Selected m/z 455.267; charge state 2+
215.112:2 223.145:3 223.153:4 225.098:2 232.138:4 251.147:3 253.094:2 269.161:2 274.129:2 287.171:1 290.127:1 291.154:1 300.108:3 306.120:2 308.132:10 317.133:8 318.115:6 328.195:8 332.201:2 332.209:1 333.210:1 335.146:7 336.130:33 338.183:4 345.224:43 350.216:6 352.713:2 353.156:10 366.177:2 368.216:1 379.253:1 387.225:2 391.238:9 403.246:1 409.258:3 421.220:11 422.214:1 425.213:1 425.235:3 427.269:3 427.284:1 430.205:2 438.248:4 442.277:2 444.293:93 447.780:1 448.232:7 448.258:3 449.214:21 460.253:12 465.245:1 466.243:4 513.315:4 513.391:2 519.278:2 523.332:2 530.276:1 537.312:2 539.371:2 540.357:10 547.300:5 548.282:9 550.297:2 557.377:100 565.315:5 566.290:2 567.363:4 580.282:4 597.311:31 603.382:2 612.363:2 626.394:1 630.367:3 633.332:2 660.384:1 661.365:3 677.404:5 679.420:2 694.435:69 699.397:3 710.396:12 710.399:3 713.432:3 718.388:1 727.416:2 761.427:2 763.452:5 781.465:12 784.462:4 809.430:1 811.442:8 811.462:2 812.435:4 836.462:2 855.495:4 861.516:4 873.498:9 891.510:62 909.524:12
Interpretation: QSHLVIGR (high)
Mods: none; Calculated mass: 908.5192 Da; Explained intensity: 63%; Backbone bonds with an ion: 7 of 7; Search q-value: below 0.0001; Precursor neutral mass: 908.519 Da; Order not shown by the fragments: none
Interpreted peaks:
  557.38 y5
  444.29 y4
  694.44 y6
  345.22 y3
  336.13 b3-NH3
  449.21 b4-NH3
  909.52 precursor
  781.47 y7
  540.36 y5-NH3
  353.16 b3
  548.28 b5-NH3
  391.24 y7++
  328.20 y3-NH3
  335.15 b3-H2O
  448.23 b4-H2O
  350.22 internal HLV
  547.30 b5-H2O
  677.40 y6-NH3
  763.45 y7-H2O
  565.32 b5
  232.14 y2
  466.24 b4
  338.18 internal SHL
  438.25 a4
  661.37 b6-NH3
  427.27 y4-NH3
  537.31 a5
  215.11 y2-NH3
  225.10 internal SH
  368.22 b7++
  660.38 b6-H2O
  718.39 b7-NH3
Probable co-eluting peptide: VTIHDVAR [z=2] - y4 460.25, b5 566.29, y5 597.31, y6 710.40, y7 811.44

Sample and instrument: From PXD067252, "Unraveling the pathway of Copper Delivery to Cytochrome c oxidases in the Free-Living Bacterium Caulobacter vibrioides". Species of origin: Caulobacter vibrioides NA1000. Sample conditions: strain: NA1000; material: whole cells. enzyme=trypsin. The instrument was timsTOF Pro.